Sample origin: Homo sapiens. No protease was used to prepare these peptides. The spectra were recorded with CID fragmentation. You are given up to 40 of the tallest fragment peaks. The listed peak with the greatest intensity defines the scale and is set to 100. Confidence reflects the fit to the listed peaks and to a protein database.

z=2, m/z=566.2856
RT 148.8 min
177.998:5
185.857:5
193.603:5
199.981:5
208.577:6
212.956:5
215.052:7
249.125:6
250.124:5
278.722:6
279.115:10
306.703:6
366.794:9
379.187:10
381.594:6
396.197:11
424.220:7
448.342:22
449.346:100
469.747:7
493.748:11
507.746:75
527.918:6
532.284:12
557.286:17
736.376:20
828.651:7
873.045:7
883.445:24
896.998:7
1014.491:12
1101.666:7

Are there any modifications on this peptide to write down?
Negative.

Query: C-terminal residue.
V (valine).

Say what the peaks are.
{"249.125": "y2 +MV", "396.197": "y3 +F", "532.284": "b4", "736.376": "b6 +GF", "883.445": "b7 +F", "1014.491": "b8 +M", "507.746": "b8(2+)", "557.286": "parent-H2O(2+)"}

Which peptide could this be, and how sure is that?
* DRFLGFFMV (confidence 98%)